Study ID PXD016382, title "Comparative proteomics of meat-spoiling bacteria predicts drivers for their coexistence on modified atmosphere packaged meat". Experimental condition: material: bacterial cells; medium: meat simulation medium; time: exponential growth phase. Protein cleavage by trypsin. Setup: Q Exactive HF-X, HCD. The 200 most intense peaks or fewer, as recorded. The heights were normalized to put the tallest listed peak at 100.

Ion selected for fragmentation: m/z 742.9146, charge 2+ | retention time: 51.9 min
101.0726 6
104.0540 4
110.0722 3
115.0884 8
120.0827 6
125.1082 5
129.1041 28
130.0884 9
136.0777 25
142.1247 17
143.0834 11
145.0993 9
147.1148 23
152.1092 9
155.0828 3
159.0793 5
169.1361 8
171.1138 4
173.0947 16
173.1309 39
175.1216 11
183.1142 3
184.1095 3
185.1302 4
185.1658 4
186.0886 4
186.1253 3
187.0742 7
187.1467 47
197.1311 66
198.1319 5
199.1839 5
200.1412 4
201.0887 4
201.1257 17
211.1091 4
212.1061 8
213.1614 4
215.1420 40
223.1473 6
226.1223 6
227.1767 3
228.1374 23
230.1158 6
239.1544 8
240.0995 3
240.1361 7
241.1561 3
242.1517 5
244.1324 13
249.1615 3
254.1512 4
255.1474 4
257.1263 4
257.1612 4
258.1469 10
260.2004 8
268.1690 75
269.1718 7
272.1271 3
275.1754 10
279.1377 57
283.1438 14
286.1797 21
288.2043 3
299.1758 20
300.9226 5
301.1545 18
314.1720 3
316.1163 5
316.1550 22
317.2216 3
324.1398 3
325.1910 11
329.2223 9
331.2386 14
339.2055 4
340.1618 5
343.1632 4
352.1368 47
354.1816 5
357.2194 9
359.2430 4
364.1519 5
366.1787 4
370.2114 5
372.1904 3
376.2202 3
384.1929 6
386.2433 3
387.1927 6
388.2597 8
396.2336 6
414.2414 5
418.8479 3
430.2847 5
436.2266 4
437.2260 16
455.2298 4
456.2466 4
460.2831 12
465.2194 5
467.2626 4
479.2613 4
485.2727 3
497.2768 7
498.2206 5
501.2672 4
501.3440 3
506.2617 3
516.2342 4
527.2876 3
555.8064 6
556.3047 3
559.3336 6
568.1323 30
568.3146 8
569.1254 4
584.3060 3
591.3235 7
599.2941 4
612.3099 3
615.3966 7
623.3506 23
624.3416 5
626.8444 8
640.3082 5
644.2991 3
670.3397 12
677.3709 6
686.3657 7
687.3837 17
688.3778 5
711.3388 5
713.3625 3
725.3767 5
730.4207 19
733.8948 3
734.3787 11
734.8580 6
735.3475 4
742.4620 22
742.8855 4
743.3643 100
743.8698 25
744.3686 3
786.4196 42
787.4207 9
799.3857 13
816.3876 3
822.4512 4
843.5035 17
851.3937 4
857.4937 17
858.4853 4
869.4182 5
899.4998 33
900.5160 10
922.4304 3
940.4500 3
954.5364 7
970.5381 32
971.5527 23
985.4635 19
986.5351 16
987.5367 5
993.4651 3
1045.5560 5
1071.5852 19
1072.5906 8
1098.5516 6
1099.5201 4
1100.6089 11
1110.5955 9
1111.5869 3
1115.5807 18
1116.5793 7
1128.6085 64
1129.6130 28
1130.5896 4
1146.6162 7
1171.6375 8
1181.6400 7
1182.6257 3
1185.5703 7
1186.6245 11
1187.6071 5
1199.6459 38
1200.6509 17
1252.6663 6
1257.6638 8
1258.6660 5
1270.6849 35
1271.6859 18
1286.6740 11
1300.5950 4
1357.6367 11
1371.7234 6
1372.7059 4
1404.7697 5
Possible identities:
1. LTAAGTALYYEALK (prob. 99%)
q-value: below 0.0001; Precursor neutral mass: 1483.815 Da
Ions assigned: 268.1690 = b3-H2O | 197.1311 = b2-H2O | 1128.6085 = y10 | 187.1467 = a2 | 786.4196 = y6 | 215.1420 = b2 | 1199.6459 = y11 | 1270.6849 = y12 | 899.4998 = y7 | 970.5381 = y8 | 1129.6130 = y10+i | 129.1041 = y1-H2O | 136.0777 = imm. Y | 623.3506 = y5 | 147.1148 = y1 | 286.1797 = b3 | 1071.5852 = y9 | 301.1545 = internal-TAAG | 1271.6859 = y12+i | 1200.6509 = y11+i | 173.0947 = internal-TA | 331.2386 = y3 | 244.1324 = internal-TAA | 460.2831 = y4 | 143.0834 = internal-AA | 357.2194 = b4 | 130.0884 = y1-NH3 | 787.4207 = y6+i | 329.2223 = a4 | 1110.5955 = y10-H2O | 145.0993 = internal-TA-CO | 626.8444 = y12-H2O²⁺ | 115.0884 = internal-AA-CO | 568.3146 = b7-H2O | 1072.5906 = y9+i | 212.1061 = internal-AGT-H2O | 260.2004 = y2 | 686.3657 = y13²⁺ | 1181.6400 = y11-H2O | 497.2768 = b6-H2O | 591.3235 = y11-H2O²⁺ | 269.1718 = b3-H2O+i | 1252.6663 = y12-H2O | 396.2336 = b5-H2O | 1371.7234 = y13 | 555.8064 = y10-H2O²⁺ | 226.1223 = internal-TAA-H2O | 677.3709 = y13-H2O²⁺ | 230.1158 = internal-AGT | 414.2414 = b5 | 159.0793 = internal-GT | 198.1319 = b2-H2O+i | 201.0887 = internal-EA | 185.1302 = internal-AL | 339.2055 = b4-H2O | 527.2876 = y9-H2O²⁺ | 1182.6257 = y11-NH3 | 386.2433 = a5 | 155.0828 = internal-TA-H2O | 556.3047 = y10-H2O²⁺+i
Likely also present: LNAAEEAVQEAAIR [z=2] - 175.1216 = y1 | 228.1374 = b2 | 288.2043 = y2 | 299.1758 = b3 | 359.2430 = y3 | 370.2114 = b4 | 430.2847 = y4 | 687.3837 = y6 | 857.4937 = y8 | 986.5351 = y9 | 1115.5807 = y10 | 1186.6245 = y11 | 1257.6638 = y12